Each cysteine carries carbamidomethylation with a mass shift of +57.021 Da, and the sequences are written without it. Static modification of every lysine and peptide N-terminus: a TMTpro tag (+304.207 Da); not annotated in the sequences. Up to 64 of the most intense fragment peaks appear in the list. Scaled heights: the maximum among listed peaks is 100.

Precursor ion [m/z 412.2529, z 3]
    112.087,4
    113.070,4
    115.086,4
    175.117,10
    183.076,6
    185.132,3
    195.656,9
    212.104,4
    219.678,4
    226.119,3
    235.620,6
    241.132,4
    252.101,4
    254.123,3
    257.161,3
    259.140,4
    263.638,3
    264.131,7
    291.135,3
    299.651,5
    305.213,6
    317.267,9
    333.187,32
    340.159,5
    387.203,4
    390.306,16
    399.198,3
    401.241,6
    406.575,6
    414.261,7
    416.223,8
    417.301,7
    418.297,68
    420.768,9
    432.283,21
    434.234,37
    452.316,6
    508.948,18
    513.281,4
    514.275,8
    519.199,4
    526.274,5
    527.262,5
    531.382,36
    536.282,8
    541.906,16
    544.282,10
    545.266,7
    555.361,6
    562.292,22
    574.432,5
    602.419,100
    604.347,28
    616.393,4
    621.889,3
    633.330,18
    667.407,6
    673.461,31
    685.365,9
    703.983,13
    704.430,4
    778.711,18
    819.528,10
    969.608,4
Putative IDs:
1. LIAAQTGTR: 0.99
Modifications: only the fixed ones | Chemical formula: C47[13C]7H96N14[15N]2O16 | Calculated monoisotopic mass: 1233.7366 Da | Precursor mass error: +0.2 ppm | Share of listed intensity explained: 55% | Source protein: Ubiquitin-like protein 5 (UBL5, Q9BZL1)
Marked peaks: imm R-NH3 at 112.09; y1 at 175.12; y2-NH3 at 259.14; tag ion at 305.21; y3 at 333.19; a1 at 390.31; precursor-NH3(3+) at 406.58; y4-H2O at 416.22; b1 at 418.30; y4 at 434.23; b2 at 531.38; y5-H2O at 544.28; y5-NH3 at 545.27; y5 at 562.29; b3 at 602.42; y6 at 633.33; b4 at 673.46

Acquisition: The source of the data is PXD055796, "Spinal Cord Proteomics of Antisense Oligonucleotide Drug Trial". Sampled organism(s): Homo sapiens. Sample details: run type: fraction series; material: spinal cord tissue; extract: high-pH reversed-phase peptide fraction; fraction: 05. The digest was prepared with trypsin. Setup: Orbitrap Astral, HCD.